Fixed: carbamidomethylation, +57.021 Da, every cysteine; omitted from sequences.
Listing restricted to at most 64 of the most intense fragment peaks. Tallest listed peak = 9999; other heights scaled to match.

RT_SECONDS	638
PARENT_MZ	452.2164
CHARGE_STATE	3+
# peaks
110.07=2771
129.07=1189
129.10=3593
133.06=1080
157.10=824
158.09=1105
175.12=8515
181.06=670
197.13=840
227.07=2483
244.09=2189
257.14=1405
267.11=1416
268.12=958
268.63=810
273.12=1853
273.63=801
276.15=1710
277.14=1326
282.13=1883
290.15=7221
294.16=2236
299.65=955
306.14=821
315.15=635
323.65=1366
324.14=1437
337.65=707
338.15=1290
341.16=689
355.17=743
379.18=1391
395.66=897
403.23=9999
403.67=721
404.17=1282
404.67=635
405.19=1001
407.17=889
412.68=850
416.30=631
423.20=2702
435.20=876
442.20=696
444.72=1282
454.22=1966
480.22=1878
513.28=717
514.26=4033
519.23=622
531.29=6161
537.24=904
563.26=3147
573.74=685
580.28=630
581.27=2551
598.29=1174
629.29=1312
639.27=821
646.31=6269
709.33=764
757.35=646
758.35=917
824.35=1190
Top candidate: GVHEGTQDQLDR
Match probability: 99%
Mods: none
Chemical formula: C54H87N19O22
Calculated monoisotopic mass: 1353.6273 Da
Backbone bonds with an ion: 10 of 11
Precursor neutral mass: 1353.627 Da
Peak identities: 403.23 y3, 175.12 y1, 290.15 y2, 646.31 y5, 531.29 y4, 514.26 y4-NH3, 129.10 a2, 563.26 b6-H2O, 110.07 imm. H, 423.20 b4, 581.27 b6, 294.16 b3, 244.09 int(QD), 282.13 b6-H2O++, 480.22 b5, 273.12 y2-NH3, 276.15 b3-H2O, 267.11 int(HE), 257.14 y4-H2O++, 379.18 y6-NH3++, 629.29 y5-NH3, 824.35 b8, 158.09 y1-NH3, 405.19 b4-H2O, 412.68 b8++, 157.10 b2, 709.33 b7, 355.17 b7++, 403.67 b8-H2O++, 513.28 y4-H2O, 757.35 y6-NH3, 315.15 y5-NH3++

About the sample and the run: Sample details: material: biological traces on historical clothing; extract: SDS-PAGE single band, trypsin digest. The peptides come from proteins digested with trypsin. Mass spectrometer used: Orbitrap Astral.